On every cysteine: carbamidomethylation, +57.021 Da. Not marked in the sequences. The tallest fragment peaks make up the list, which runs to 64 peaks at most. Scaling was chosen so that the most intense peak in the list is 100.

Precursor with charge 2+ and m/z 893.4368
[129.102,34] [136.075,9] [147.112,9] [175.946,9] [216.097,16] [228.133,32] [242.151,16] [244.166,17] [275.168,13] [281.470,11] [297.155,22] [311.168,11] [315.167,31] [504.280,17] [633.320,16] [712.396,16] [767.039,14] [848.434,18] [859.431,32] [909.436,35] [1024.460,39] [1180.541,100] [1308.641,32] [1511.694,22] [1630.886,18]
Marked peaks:
ion	m/z
y(1)	147.112
y(2)	275.168
y(4)	504.280
y(5)	633.320
y(7)	909.436
y(8)	1024.460
y(10)	1180.541
y(11)	1308.641
b(2)	228.133
b(3)	315.167
b(13)	1511.694
y(1)-H2O	129.102
b(3)-H2O	297.155
b(8)-H2O	859.431
imm(Y)	136.075
Proposed peptides:
1. LNSYKGVDFEETQQK, probability 0.99
Explained intensity: 75%
Bonds covered: 10 of 14
From protein: Putative iron-sulfur cluster-binding protein (HMP0721_2473, E6MKD7)
Position in protein: 41-55
Species: Pseudoramibacter alactolyticus
Stretches of unproven order: L1-N2, G6-V7, F9-E10, T12-Q13

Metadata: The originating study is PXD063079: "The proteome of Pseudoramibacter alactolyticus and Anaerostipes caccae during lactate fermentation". The study's record names Anaerostipes caccae and Pseudoramibacter alactolyticus. Sample details: material: cells; time: mid-exponential phase. Cleavage enzyme: trypsin. MS2 spectra: HCD, acquired on Q Exactive.